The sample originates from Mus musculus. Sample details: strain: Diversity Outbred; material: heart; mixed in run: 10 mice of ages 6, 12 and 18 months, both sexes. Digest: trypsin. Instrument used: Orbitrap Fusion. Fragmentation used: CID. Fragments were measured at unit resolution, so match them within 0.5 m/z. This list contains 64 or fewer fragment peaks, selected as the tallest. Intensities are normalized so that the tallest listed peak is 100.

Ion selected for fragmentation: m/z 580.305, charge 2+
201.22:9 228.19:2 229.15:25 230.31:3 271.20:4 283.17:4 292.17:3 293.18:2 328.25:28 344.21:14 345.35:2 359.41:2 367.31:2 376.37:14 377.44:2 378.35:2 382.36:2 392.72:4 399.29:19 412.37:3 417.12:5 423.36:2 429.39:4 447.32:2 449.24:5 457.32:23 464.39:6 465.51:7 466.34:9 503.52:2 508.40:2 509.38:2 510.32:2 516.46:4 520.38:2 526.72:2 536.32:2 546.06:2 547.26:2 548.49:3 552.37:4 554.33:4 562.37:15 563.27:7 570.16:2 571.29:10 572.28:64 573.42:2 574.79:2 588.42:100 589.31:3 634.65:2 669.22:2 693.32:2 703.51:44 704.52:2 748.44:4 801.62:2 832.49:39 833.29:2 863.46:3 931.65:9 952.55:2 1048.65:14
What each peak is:
376.37	y1 +K(+229.16)
588.42	y3 +PD
703.51	y4 +D
832.49	y5 +E
931.65	y6 +V
466.34	y6++
229.15	b2 +DI
328.25	b3 +V
457.32	b4 +E
572.28	b5 +D
554.33	b5-H2O
201.22	a2
429.39	a4
571.29	precursor-H2O++
377.44	y1 13C
573.42	b5 13C
589.31	y3 13C
704.52	y4 13C
Peptide call: DIVEDPDK(+229.16) (very high, 99%)
Modified residues: a TMT 6/10/11-plex tag on K8 | Elemental formula: C47[13C]4H83N10[15N]O19 | Bond coverage: 5 of 7 | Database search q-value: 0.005 | Protein match: Sarcalumenin (Srl, Q7TQ48) | Position in protein: 369-376 | Species: Mus musculus | Neutral mass: 1158.595 Da | Residues whose order the peaks leave open: D1-I2, P6-D7